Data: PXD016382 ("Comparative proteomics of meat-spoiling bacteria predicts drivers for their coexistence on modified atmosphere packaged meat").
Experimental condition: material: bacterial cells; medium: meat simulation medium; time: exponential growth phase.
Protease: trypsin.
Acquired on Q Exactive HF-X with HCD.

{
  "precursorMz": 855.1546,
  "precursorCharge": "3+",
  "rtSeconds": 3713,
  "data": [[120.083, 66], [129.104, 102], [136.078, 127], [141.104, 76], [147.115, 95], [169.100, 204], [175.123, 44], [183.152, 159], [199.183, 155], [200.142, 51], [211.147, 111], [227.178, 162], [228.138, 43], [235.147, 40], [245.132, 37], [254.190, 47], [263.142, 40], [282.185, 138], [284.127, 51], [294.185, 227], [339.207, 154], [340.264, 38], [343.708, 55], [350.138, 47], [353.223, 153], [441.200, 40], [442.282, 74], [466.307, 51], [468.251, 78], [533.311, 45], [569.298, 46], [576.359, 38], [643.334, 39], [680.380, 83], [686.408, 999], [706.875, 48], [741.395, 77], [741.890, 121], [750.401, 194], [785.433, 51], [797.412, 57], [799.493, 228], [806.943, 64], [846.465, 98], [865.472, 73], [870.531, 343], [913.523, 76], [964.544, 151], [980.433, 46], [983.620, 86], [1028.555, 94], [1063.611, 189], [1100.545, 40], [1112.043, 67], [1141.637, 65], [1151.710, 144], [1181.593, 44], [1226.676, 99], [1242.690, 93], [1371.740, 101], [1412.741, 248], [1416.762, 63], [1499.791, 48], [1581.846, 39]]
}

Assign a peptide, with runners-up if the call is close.
IILMGEHAVVYGEPAIALPFPAVR
Estimated confidence: 99%
Close rivals: none close

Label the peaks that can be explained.
175.123 [y1], 442.282 [y4], 686.408 [y6], 343.708 [y6^2+], 799.493 [y7], 870.531 [y8], 983.620 [y9], 1151.710 [y11], 576.359 [y11^2+], 227.178 [b2], 340.264 [b3], 865.472 [b8], 964.544 [b9], 1063.611 [b10], 1226.676 [b11], 1412.741 [b13], 706.875 [b13^2+], 199.183 [a2], 141.104 [internal PA-CO], 169.100 [internal PA], 183.152 [internal LP-CO], 211.147 [internal LP], 235.147 [internal VY-CO], 245.132 [internal PF], 263.142 [internal VY], 282.185 [internal PAI], 284.127 [internal GEP], 350.138 [internal YGE], 353.223 [internal PAIA], 466.307 [internal PAIAL], 120.083 [Imm-F], 136.078 [Imm-Y]

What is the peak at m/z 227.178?
The peak at m/z 227.178 is the ion b2, which here means the first 2 residues (II), charge 1+.